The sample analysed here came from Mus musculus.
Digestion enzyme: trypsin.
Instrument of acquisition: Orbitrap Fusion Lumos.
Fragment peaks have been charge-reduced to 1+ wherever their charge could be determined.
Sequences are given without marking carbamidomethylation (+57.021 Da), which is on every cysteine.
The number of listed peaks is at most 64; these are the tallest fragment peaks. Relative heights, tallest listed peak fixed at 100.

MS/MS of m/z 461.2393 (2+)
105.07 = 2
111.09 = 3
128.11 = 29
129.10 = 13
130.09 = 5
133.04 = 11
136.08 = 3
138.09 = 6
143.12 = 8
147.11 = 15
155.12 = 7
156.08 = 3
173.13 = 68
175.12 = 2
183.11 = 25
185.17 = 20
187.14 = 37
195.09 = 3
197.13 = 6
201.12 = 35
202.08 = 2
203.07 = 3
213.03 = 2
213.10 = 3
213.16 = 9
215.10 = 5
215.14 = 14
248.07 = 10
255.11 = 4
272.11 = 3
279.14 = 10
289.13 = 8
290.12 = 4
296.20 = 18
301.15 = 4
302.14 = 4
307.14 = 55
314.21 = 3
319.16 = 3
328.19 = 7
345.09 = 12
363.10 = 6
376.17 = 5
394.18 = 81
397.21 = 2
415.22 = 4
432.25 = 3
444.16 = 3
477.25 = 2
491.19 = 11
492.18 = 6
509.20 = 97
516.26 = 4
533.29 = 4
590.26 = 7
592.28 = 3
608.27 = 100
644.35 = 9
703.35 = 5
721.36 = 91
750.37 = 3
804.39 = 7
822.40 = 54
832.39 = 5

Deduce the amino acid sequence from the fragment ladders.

A precursor at m/z 461.2393 with charge 2+ means a neutral mass of 920.464 Da.

In the y series, reading runs from the C-terminus and begins at water plus a proton (19.018):
y1 147.11: +128.09 = K
y2 307.14: +160.03 = C(+57.02)
y3 394.18: +87.04 = S
y4 509.20: +115.02 = D
y5 608.27: +99.07 = V
y6 721.36: +113.09 = L/I
y7 822.40: +101.04 = T
Taking the last y ion from MH+ leaves 99.07 = V

b ladder, read from the N-terminal end, beginning with a proton (1.007):
b2 201.12: +200.11 = perhaps L/I + S, or T + V (order unknown)
b3 314.21: +113.09 = L/I

Answer: the peptide is VTLVDSCK, with calculated mass 920.464 Da. Telling L from I takes more than these masses.

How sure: 99%
Matched peaks:
608.27	y5
509.20	y4
721.36	y6
394.18	y3
173.13	a2
307.14	y2
822.40	y7
187.14	internal TL-CO
201.12	b2
183.11	b2-H2O
185.17	internal LV-CO
296.20	b3-H2O
147.11	y1
215.14	internal TL
129.10	y1-H2O
345.09	internal DSC-H2O
133.04	Imm-C(cam)
491.19	y4-H2O
248.07	internal SC
213.16	internal LV
289.13	y2-H2O
328.19	internal LVD
804.39	y7-H2O
590.26	y5-H2O
197.13	internal TL-H2O
363.10	internal DSC
492.18	y4-NH3
703.35	y6-H2O
130.09	y1-NH3
215.10	internal VD
376.17	y3-H2O
302.14	internal VDS
415.22	internal LVDS
290.12	y2-NH3
203.07	internal DS
314.21	b3